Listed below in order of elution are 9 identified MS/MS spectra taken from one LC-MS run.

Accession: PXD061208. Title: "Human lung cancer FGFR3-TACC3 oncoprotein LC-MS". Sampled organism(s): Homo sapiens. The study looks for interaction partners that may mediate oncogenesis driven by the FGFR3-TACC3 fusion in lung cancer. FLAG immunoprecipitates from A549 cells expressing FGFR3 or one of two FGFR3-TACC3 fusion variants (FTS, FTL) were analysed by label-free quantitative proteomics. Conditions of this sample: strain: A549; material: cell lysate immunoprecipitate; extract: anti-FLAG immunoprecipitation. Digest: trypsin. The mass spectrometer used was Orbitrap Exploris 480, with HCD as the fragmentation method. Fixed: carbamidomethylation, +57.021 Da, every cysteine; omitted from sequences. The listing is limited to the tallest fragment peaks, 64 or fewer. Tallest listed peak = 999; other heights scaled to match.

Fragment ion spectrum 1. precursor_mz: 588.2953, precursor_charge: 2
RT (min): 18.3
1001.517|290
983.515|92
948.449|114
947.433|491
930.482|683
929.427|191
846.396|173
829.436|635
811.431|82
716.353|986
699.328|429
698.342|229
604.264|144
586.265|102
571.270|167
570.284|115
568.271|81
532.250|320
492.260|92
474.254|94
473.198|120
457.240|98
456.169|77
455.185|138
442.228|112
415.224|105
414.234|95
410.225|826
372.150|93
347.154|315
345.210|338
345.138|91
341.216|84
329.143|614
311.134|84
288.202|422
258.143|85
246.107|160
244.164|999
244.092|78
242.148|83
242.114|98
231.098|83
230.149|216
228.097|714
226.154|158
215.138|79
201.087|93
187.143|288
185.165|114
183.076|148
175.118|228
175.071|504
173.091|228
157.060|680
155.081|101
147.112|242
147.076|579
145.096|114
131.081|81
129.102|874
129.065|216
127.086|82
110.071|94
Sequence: SSATIQNETPK (prob. 99%)
Molecular formula: C48H82N14O20
Matched intensity: 72%
From protein: Protein FAM76B (FAM76B, Q5HYJ3)
Precursor neutral mass: 1174.576 Da
Identified fragments: 147.11: y1, 244.16: y2, 345.21: y3, 474.25: y4, 716.35: y6, 829.44: y7, 415.22: y7^2, 930.48: y8, 1001.52: y9, 175.07: b2, 246.11: b3, 347.15: b4, 129.10: y1-H2O, 226.15: y2-H2O, 698.34: y6-H2O, 699.33: y6-NH3, 811.43: y7-H2O, 983.52: y9-H2O, 492.26: y9-H2O^2, 157.06: b2-H2O, 228.10: b3-H2O, 329.14: b4-H2O, 442.23: b5-H2O, 570.28: b6-H2O, 571.27: b6-NH3, 147.08: a2, 145.10: internal AT-CO, 155.08: internal AT-H2O, 173.09: internal AT, 187.14: internal TI-CO, 215.14: internal TI, 231.10: internal ET, 242.15: internal IQ, 244.09: internal NE, 345.14: internal NET, 372.15: internal QNE, 414.23: internal ATIQ, 457.24: internal TIQN, 473.20: internal QNET

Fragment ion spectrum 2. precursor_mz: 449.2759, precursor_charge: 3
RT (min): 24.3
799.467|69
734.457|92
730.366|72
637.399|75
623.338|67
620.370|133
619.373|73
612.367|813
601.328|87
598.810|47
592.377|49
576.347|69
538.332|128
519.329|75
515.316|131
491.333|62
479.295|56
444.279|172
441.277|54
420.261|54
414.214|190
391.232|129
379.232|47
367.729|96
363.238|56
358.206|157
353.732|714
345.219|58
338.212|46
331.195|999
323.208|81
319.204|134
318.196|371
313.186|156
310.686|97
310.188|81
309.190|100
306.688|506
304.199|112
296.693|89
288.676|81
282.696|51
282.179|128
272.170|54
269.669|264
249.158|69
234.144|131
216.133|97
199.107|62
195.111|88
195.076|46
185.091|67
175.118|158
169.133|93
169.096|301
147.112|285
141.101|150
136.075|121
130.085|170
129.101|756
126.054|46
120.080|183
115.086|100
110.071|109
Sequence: SKKPPPVPALPSK (prob. 99%)
Molecular formula: C63H108N16O16
Matched intensity: 64%
From protein: E3 ubiquitin/ISG15 ligase TRIM25 (TRIM25, Q14258)
Precursor neutral mass: 1344.806 Da
Identified fragments: 147.11: y1, 234.14: y2, 331.20: y3, 444.28: y4, 515.32: y5, 612.37: y6, 306.69: y6^2, 216.13: b2, 441.28: b4, 538.33: b5, 269.67: b5^2, 318.20: b6^2, 734.46: b7, 367.73: b7^2, 129.10: y1-H2O, 130.09: y1-NH3, 313.19: y3-H2O, 249.16: y5-H2O^2, 199.11: b2-NH3, 309.19: b6-H2O^2, 141.10: internal PA-CO, 169.10: internal PA, 185.09: internal PS, 195.11: internal PP, 282.18: internal PAL, 323.21: internal KPP, 379.23: internal PALP, 391.23: internal PPPV, 420.26: internal KPPP

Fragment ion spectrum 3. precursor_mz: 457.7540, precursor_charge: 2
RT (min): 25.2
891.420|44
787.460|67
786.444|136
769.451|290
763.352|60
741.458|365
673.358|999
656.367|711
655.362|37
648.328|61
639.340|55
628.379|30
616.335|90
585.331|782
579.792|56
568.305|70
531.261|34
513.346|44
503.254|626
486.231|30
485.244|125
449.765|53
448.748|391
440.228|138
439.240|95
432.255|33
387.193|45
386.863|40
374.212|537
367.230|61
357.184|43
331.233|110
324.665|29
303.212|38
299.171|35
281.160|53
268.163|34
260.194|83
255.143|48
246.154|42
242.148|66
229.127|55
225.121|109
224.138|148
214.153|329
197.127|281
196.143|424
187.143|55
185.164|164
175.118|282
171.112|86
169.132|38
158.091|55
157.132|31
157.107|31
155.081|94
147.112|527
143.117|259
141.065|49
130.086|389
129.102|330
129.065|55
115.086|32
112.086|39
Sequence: QLGLEGAAR (prob. 99%)
Molecular formula: C38H67N13O13
Matched intensity: 40%
From protein: S1 RNA-binding domain-containing protein 1 (SRBD1, Q8N5C6)
Precursor neutral mass: 913.493 Da
Identified fragments: 175.12: y1, 246.15: y2, 374.21: y4, 503.25: y5, 616.34: y6, 673.36: y7, 786.44: y8, 242.15: b2, 299.17: b3, 157.11: y1-H2O, 158.09: y1-NH3, 229.13: y2-NH3, 357.18: y4-NH3, 485.24: y5-H2O, 486.23: y5-NH3, 224.14: b2-H2O, 225.12: b2-NH3, 281.16: b3-H2O, 214.15: a2, 448.75: prec-H2O^2, 112.09: Imm-R-NH3
Looks chimeric with: RLISDALK (2+), giving 147.11: y1, 260.19: y2, 331.23: y3, 585.33: b5, 656.37: b6, 769.45: b7

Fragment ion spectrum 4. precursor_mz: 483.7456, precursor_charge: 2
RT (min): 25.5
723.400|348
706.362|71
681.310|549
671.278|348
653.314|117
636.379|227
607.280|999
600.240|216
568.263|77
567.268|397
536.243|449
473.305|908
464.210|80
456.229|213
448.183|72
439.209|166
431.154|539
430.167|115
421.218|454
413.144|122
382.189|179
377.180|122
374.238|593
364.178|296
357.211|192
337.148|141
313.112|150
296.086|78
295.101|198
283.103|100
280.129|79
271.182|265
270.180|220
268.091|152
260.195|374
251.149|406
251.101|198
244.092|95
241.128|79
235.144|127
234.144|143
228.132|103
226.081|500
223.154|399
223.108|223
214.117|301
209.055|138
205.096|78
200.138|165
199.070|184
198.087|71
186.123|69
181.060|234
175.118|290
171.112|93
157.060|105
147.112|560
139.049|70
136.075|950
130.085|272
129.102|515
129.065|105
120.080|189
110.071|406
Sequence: ENSYVNLK (prob. 99%)
Molecular formula: C42H67N11O15
Matched intensity: 34%
From protein: E3 ISG15--protein ligase HERC5 (HERC5, Q9UII4)
Precursor neutral mass: 965.477 Da
Identified fragments: 147.11: y1, 260.20: y2, 374.24: y3, 473.31: y4, 723.40: y6, 244.09: b2, 129.10: y1-H2O, 130.09: y1-NH3, 357.21: y3-NH3, 226.08: b2-H2O, 313.11: b3-H2O, 377.18: internal YVN, 464.21: internal NSYV, 136.08: Imm-Y
Looks chimeric with: HIMGQNVADYM[+15.9949]R (3+), giving 175.12: y1, 251.15: b2, 382.19: b3, 439.21: b4, 567.27: b5, 600.24: y4, 671.28: y5, 681.31: b6

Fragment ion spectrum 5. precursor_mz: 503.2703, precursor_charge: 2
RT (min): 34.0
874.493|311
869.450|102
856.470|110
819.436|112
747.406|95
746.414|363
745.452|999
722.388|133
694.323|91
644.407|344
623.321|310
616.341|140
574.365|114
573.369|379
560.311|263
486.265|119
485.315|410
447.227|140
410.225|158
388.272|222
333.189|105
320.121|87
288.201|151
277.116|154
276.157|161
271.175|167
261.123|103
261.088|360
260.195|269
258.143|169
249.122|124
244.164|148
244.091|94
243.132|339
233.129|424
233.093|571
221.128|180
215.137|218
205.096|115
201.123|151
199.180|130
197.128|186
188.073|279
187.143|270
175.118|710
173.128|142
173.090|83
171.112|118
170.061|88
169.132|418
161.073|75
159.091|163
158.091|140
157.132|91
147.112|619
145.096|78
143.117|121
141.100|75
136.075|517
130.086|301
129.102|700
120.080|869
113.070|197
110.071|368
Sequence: METAATLLR (prob. 99%)
Molecular formula: C42H76N12O14S
Matched intensity: 26%
From protein: Superkiller complex protein 2 (SKIC2, Q15477)
Precursor neutral mass: 1004.526 Da
Identified fragments: 175.12: y1, 288.20: y2, 573.37: y5, 644.41: y6, 745.45: y7, 874.49: y8, 261.09: b2, 158.09: y1-NH3, 271.18: y2-NH3, 233.09: a2

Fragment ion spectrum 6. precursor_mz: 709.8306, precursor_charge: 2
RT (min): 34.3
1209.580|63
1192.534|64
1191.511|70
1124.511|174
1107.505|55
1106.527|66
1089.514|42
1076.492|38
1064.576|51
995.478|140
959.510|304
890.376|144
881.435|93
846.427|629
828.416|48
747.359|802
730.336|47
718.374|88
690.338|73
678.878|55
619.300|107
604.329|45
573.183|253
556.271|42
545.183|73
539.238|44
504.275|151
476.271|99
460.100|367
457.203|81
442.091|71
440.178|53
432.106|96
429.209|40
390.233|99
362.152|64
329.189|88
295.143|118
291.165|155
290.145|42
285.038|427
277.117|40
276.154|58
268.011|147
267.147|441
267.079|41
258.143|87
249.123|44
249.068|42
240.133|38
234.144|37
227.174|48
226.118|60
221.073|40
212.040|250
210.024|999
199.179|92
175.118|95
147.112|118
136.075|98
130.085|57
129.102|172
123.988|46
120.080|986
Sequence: FFENYNQSLEK (prob. 99%)
Molecular formula: C65H91N15O21
Matched intensity: 29%
From protein: Superkiller complex protein 3 (SKIC3, Q6PGP7)
Precursor neutral mass: 1417.647 Da
Identified fragments: 147.11: y1, 276.15: y2, 476.27: y4, 604.33: y5, 718.37: y6, 881.44: y7, 995.48: y8, 1124.51: y9, 295.14: b2, 129.10: y1-H2O, 130.09: y1-NH3, 258.14: y2-H2O, 1107.51: y9-NH3, 267.15: a2, 120.08: Imm-F, 136.08: Imm-Y

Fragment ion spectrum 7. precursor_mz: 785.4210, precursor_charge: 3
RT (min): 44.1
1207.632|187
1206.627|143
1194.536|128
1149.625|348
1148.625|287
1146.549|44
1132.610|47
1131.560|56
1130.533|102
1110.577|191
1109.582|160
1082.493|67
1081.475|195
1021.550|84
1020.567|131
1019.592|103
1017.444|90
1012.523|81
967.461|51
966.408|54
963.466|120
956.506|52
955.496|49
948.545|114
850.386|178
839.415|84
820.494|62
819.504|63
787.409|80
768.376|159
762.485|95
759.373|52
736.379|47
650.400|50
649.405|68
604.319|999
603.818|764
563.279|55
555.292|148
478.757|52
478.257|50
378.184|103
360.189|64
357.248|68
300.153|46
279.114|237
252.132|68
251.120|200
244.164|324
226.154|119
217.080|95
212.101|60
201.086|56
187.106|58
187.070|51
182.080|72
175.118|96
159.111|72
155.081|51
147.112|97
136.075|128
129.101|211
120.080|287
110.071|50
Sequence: KPPLAAALGEAEPPGPVDATDLPK (prob. 99%)
Molecular formula: C106H172N26O34
Matched intensity: 61%
From protein: Cyclin-K (CCNK, O75909)
Precursor neutral mass: 2353.241 Da
Identified fragments: 147.11: y1, 244.16: y2, 357.25: y3, 955.50: y9, 478.26: y9^2, 1012.52: y10, 1109.58: y11, 555.29: y11^2, 1206.63: y12, 603.82: y12^2, 768.38: y15^2, 226.15: b2, 649.41: b7, 762.49: b8, 819.50: b9, 948.55: b10, 1019.59: b11, 1148.63: b12, 129.10: y1-H2O, 759.37: y15-H2O^2, 252.13: internal PPG, 300.15: internal LGE, 563.28: internal PPGPVD, 478.76: y9^2 isotope, 604.32: y12^2 isotope, 956.51: y9 isotope, 1110.58: y11 isotope, 1149.63: b12 isotope, 1207.63: y12 isotope

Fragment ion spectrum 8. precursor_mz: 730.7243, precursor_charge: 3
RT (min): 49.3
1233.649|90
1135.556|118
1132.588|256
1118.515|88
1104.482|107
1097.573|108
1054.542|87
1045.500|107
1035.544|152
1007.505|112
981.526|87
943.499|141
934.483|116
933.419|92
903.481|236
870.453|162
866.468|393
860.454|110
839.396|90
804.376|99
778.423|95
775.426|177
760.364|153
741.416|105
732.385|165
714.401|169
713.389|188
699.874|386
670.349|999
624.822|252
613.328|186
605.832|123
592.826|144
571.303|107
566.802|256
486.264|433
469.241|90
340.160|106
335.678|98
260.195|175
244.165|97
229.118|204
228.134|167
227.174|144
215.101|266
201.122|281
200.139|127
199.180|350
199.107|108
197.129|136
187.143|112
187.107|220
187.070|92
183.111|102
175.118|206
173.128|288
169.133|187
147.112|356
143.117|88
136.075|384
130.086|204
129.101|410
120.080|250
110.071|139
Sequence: LLGESALEGINLNPVPSPNQK (prob. 90%)
Molecular formula: C96H160N26O32
Matched intensity: 33%
From protein: DNA cross-link repair 1A protein (DCLRE1A, Q6PJP8)
Precursor neutral mass: 2189.151 Da
Identified fragments: 147.11: y1, 486.26: y4, 670.35: y6, 335.68: y6^2, 866.47: y8, 227.17: b2, 571.30: b6, 870.45: b9, 1097.57: b11, 129.10: y1-H2O, 130.09: y1-NH3, 469.24: y4-NH3, 199.18: a2, 340.16: internal PNQ

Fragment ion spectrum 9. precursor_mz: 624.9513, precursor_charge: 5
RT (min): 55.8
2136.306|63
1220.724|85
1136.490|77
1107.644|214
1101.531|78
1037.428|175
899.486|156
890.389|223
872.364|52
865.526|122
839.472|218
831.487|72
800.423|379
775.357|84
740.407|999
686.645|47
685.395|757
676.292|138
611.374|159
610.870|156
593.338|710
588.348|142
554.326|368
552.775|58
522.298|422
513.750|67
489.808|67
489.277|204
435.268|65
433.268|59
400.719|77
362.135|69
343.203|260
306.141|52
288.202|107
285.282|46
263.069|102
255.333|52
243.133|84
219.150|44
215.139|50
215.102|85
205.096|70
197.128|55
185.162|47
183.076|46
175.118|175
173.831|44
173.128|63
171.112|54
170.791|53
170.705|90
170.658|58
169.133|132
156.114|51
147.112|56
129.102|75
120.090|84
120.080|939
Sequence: IGLVRPGTALELLEAQAATGFIVDPVSNLR (prob. 90%)
Molecular formula: C140H234N38O42
Matched intensity: 53%
From protein: Desmoplakin (DSP, P15924)
Precursor neutral mass: 3119.720 Da
Identified fragments: 175.12: y1, 288.20: y2, 489.28: y4, 588.35: y5, 685.40: y6, 343.20: y6^2, 800.42: y7, 400.72: y7^2, 899.49: y8, 171.11: b2, 865.53: b9, 433.27: b9^2, 489.81: b10^2, 1107.64: b11, 554.33: b11^2, 1220.72: b12, 610.87: b12^2, 831.49: b16^2, 169.13: internal PV-CO, 197.13: internal PV, 205.10: internal GF, 215.10: internal VD, 215.14: internal LE-CO, 243.13: internal LE, 120.08: Imm-F, 611.37: b12^2 isotope